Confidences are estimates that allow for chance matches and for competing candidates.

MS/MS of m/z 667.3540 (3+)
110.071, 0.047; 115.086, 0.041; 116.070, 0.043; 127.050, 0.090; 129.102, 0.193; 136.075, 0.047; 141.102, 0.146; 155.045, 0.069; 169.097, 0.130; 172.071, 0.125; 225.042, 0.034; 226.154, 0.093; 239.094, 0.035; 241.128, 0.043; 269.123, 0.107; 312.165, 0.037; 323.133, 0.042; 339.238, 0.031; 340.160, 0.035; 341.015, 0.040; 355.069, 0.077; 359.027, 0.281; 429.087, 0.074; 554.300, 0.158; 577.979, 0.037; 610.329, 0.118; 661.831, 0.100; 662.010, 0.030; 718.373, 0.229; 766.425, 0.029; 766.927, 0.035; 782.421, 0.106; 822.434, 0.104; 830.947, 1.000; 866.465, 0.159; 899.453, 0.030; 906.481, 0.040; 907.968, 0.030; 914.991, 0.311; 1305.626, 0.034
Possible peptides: {"GNPAPKITWYRNGQRLE": "highly likely, 90%"}
Mods: none
Calculated mass: 1999.0388 Da
Error: +0.7 ppm
Bond coverage: 6 of 16
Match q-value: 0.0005
Residues whose order the peaks leave open: G1-N2, T8-E17
Peak identities:
imm Y: 136.075
internal-PA-CO: 141.102
b2-NH3: 155.045
internal-PA: 169.097
b2: 172.071
internal-PK: 226.154
a3: 241.128
b3: 269.123
a4: 312.165
b4-NH3: 323.133
internal-PKI: 339.238
b4: 340.160
y14^3+: 577.979
y15^3+: 610.329
y10^2+: 661.831
y11^2+: 718.373
y12^2+: 782.421
y13-NH3^2+: 822.434
y13^2+: 830.947
y14^2+: 866.465
y15-NH3^2+: 906.481
y15^2+: 914.991
y10-NH3: 1305.626

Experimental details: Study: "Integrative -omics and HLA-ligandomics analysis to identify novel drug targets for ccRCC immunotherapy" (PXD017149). Organism of origin: Homo sapiens. HLA ligandomics of clear cell renal cell carcinoma tumors, paired non-tumor kidney tissue and benign tissues was used to find tumor-exclusive HLA-presented peptides. These were intersected with ccRCC-enriched pathway genes from transcriptomics to propose immunotherapy targets. Experimental condition: material: tumor tissue; clinical group: clear cell renal cell carcinoma; extract: HLA class II peptides (Tü39 and L243 immunoprecipitation). The experiment did not involve protease digestion of the sample. Acquired on LTQ Orbitrap with HCD.